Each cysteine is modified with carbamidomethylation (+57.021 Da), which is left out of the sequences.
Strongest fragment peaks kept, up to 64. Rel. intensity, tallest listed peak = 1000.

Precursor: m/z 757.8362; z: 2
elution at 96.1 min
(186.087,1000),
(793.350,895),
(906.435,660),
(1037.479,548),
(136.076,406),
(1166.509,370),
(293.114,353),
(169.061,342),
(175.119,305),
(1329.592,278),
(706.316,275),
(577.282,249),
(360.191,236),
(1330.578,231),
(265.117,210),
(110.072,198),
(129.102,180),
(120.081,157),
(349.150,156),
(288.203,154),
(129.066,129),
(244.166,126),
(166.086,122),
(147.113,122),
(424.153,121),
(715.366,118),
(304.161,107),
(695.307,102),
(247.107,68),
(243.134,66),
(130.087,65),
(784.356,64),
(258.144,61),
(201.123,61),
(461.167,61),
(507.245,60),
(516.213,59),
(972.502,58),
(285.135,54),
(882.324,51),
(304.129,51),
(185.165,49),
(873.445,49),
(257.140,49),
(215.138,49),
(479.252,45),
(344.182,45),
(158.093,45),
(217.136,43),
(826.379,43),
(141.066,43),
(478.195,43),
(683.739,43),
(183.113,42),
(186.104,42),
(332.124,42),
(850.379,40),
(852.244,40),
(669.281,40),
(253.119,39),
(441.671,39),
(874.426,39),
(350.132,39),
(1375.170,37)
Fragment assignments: 175.119 y(1); 304.161 y(2); 577.282 y(4); 706.316 y(5); 793.350 y(6); 906.435 y(7); 1037.479 y(8); 1166.509 y(9); 1329.592 y(10); 186.087 b(2); 349.150 b(3); 478.195 b(4); 169.061 b(2)-NH3; 332.124 b(3)-NH3; 461.167 b(4)-NH3; 158.093 a(2); 183.113 LS-H2O internal; 201.123 LS internal; 215.138 LE-CO internal; 243.134 LE internal; 265.117 YE-CO internal; 293.114 YE internal; 424.153 YEM internal; 136.076 immonium Y
Putative IDs:
#1 GQYEMLSECLER: confident
Mods: only the fixed ones
Molecular formula: C62H99N17O23S2
Matched intensity: 67%
Bond coverage: 9 of 11
Protein match: Tetratricopeptide repeat protein 7B (TTC7B, Q86TV6)
Position in protein: 377-388
Neutral mass: 1513.658 Da

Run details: Sample species: Homo sapiens. Recorded for this sample: material: peripheral blood mononuclear cell nuclear extract; treatment: none (nuclear proteome); extract: nuclear extract, FASP digest; method: label-free, SAX fractionation; fraction: SAX pH 4. The digesting enzyme was trypsin. Frag. method: HCD.